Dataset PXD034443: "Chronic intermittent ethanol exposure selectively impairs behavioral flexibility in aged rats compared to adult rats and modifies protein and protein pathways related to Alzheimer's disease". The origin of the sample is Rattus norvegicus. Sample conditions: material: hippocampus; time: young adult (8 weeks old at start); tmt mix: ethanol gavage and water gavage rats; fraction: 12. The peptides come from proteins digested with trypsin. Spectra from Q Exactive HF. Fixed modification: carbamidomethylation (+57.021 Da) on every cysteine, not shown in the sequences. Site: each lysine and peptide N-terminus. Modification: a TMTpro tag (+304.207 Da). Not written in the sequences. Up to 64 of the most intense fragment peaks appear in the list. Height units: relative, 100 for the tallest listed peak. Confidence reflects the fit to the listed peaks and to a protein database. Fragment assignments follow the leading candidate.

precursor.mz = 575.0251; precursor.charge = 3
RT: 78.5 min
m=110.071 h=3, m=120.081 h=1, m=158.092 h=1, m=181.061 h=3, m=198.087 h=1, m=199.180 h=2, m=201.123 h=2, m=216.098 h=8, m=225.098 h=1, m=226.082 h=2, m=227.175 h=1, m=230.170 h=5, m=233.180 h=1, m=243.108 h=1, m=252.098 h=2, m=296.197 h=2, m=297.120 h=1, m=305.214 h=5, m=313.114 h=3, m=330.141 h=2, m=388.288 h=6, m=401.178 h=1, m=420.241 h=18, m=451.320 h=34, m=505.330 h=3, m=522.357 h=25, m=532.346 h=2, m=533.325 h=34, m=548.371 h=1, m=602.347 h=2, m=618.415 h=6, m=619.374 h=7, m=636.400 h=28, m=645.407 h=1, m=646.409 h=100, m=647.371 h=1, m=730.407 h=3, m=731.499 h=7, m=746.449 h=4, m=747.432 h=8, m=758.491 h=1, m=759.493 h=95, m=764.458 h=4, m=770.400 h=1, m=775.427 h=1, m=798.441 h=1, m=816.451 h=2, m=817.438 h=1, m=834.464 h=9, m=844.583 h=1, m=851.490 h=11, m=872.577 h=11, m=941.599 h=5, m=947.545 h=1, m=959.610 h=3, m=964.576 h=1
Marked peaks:
451.320 → y1
522.357 → y2
636.400 → y3
764.458 → y4
851.490 → y5
964.576 → y6
420.241 → b1
533.325 → b2
646.409 → b3
759.493 → b4
872.577 → b5
959.610 → b6
619.374 → y3-NH3
746.449 → y4-H2O
747.432 → y4-NH3
834.464 → y5-NH3
947.545 → y6-NH3
941.599 → b6-H2O
505.330 → a2
618.415 → a3
731.499 → a4
844.583 → a5
198.087 → internal SQ-H2O
199.180 → internal IL-CO
201.123 → internal IS
216.098 → internal SQ
227.175 → internal IL
243.108 → internal QN
330.141 → internal SQN
401.178 → internal SQNA
305.214 → tag ion
Candidates:
1. DILLISQNAK, probability 99%
Modified residues: only the fixed ones | Elemental formula: C65[13C]14H137N15[15N]4O22 | Bonds covered: 9 of 9 | Neutral mass: 1722.053 Da | Stretches of unproven order: none